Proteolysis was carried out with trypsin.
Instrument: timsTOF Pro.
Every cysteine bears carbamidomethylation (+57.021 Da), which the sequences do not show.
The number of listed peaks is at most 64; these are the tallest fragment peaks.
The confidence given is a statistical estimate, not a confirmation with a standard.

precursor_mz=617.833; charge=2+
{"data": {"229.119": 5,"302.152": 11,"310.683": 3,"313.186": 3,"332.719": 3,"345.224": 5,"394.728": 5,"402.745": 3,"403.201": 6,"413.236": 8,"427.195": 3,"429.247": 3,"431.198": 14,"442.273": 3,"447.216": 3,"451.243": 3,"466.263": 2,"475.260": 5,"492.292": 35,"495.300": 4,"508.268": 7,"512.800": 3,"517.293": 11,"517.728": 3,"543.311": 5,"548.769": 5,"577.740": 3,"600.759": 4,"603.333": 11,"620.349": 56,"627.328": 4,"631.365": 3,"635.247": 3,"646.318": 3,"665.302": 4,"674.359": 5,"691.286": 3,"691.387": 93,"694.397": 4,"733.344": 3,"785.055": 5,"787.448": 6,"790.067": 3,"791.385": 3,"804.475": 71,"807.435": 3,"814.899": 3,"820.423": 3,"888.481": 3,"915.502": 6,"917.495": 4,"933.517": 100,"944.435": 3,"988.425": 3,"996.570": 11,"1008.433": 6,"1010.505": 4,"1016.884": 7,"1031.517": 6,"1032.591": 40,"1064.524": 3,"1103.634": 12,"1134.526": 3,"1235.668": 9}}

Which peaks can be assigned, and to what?
345.224: y3 +GIR | 492.292: y4 +F | 620.349: y5 +Q | 310.683: y5²⁺ | 691.387: y6 +A | 804.475: y7 +L | 402.745: y7²⁺ | 933.517: y8 +E | 1032.591: y9 +V | 1103.634: y10 +A | 302.152: b3 +MAV | 431.198: b4 +E | 475.260: y4-NH3 | 603.333: y5-NH3 | 674.359: y6-NH3 | 787.448: y7-NH3 | 915.502: y8-H2O | 543.311: y10-H2O²⁺ | 403.201: a4 | 229.119: VE internal | 313.186: LAQ internal

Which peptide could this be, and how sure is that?
MAVELAQFGIR (prob. 99%)